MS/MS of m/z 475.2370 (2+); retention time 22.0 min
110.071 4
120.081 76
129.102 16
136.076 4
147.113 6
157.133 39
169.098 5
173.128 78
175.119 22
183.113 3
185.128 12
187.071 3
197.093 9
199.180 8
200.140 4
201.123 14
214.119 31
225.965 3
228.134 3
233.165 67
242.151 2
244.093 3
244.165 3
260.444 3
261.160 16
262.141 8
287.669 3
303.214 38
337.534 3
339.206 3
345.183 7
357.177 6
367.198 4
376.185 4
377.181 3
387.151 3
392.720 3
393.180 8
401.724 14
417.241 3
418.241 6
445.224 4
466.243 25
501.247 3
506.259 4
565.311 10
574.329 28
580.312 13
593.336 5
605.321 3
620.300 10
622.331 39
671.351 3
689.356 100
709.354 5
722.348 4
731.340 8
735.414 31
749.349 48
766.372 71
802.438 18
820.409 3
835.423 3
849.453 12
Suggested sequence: SIENLMDK - 0.99
Intensity explained: 19% | Bonds covered: 5 of 7
Marked peaks:
147.11 y1
262.14 y2
393.18 y3
506.26 y4
749.35 y6
201.12 b2
129.10 y1-H2O
731.34 y6-H2O
183.11 b2-H2O
173.13 a2
Probably co-isolated: VNLGVGAYR/2 at m/z 474.77, with y1 175.12, b2 214.12, y4 466.24, y5 565.31, y6 622.33, y7 735.41, y8 849.45

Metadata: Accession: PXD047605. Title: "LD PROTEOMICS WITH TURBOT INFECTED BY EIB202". organism=Scophthalmus maximus. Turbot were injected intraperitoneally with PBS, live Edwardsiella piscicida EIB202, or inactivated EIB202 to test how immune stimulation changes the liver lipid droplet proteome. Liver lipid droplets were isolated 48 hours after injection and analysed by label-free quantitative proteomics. Liver homogenised in sucrose buffer, lipid droplets purified by ultracentrifugation and washing, proteins extracted; 4D label-free LC-MS/MS on Q Exactive HF. Proteolysis was carried out with trypsin. Tandem mass spectra were obtained on Q Exactive HF by means of HCD fragmentation.